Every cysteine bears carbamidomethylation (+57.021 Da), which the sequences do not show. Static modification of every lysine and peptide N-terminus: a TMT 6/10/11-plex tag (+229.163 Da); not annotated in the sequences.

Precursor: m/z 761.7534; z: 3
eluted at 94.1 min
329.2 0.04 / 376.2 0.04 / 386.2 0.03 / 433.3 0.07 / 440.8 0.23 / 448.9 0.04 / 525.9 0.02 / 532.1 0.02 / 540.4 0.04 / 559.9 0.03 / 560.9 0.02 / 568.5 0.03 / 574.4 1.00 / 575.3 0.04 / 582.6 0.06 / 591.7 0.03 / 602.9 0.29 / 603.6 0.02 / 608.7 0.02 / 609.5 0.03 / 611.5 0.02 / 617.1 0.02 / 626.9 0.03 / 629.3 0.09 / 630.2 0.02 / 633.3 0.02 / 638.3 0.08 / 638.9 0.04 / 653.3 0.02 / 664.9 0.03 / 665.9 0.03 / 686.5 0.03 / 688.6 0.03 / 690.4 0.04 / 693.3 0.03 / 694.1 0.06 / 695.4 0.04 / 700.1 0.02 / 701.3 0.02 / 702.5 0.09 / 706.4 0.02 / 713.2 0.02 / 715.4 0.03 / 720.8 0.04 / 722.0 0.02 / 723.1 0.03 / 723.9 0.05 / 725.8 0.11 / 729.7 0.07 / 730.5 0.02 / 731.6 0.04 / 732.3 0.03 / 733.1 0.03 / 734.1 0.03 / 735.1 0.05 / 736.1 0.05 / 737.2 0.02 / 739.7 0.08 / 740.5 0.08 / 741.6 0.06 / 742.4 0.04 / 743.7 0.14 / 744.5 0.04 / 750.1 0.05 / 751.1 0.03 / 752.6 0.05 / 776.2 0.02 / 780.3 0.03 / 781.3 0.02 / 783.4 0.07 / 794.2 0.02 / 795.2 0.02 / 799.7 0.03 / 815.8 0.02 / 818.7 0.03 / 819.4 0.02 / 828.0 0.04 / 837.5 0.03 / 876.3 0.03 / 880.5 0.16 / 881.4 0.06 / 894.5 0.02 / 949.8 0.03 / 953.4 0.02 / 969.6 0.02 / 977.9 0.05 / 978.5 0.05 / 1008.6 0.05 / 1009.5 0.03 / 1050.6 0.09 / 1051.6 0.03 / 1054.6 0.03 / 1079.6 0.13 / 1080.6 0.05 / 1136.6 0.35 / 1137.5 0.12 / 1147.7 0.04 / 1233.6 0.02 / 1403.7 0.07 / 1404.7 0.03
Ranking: {"VGPP[Oxidation]GPSGNAGPP[Oxidation]GPPGPVGK": "more likely than not, 65%", "anything else": "less likely, 35%"}
Neutral mass: 2282.238 Da
Matched peaks:
329.2: b1
376.2: y1
386.2: b2
433.3: y2
440.8: y7 2+
574.4: y10 2+
602.9: y11 2+
629.3: y4
630.2: y4 13C
638.3: y12 2+
653.3: b5
686.5: y5
695.4: y13 2+
702.5: b14 2+
723.9: y14 2+
783.4: y6
837.5: b7
880.5: y7
881.4: y7 13C
894.5: b8
1008.6: b9
1009.5: b9 13C
1050.6: y9
1051.6: y9 13C
1079.6: b10
1080.6: b10 13C
1136.6: b11
1137.5: b11 13C
1147.7: y10
1233.6: b12
1403.7: b14
1404.7: b14 13C

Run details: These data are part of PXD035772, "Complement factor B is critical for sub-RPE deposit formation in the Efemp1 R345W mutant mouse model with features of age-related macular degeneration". The sample was sourced from Mus musculus. Enzyme used for proteolysis: trypsin. Recorded with CID fragmentation (instrument: Orbitrap Fusion Lumos). Fragment masses are of low resolution, good to about 0.5 m/z.